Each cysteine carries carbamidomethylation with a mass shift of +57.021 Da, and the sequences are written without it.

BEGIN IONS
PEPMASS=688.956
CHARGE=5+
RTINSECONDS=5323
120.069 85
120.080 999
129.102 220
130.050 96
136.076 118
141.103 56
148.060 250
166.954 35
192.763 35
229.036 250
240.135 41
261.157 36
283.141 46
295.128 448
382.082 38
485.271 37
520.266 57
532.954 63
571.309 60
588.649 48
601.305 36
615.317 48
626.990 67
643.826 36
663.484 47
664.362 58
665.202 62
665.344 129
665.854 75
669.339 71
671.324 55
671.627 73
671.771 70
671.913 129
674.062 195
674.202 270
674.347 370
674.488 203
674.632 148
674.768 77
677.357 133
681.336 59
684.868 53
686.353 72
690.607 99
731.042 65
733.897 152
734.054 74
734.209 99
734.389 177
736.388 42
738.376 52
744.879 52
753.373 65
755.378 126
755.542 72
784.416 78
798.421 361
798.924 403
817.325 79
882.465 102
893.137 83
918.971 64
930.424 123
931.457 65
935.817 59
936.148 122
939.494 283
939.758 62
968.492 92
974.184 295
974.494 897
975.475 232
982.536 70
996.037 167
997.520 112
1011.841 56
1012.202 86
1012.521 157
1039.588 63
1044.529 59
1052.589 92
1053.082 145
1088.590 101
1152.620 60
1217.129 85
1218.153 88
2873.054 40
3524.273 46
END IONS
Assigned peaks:
- y1, 148.060
- y2, 295.128
- y18²⁺, 1044.529
- b12²⁺, 677.357
- b13²⁺, 733.897
- b14²⁺, 798.421
- b16²⁺, 882.465
- b16³⁺, 588.649
- b17²⁺, 939.494
- b18²⁺, 996.037
- b18³⁺, 664.362
- b19²⁺, 1052.589
- b21²⁺, 1152.620
- b22²⁺, 1217.129
- b25³⁺, 935.817
- b27³⁺, 1011.841
- y1-H2O, 130.050
- internal PAN, 283.141
- Imm-F, 120.080
- b14²⁺ 13C, 798.924
- b25³⁺ 13C, 936.148
- b19²⁺ 13C, 1053.082
Ranking:
- KDLEQRRAAGEVLEPANLLAEEKDEDLLFE (0.90)
Modified residues: none
Molecular formula: C149H242N40O53
Calculated mass: 3439.7471 Da
Matched intensity: 37%
Cleavages seen: 13 of 29
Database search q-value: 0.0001
Neutral mass: 3439.744 Da
Order taken from the database: K1-V12, P15-A16, A20-E21, K23-E25, D26-L27

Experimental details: The sample under study is from Homo sapiens. Sample conditions: material: frontal cortex; clinical group: Alzheimer's disease. The peptides come from proteins digested with Lys-N. Instrument used: Orbitrap Eclipse. Fragmentation used: HCD.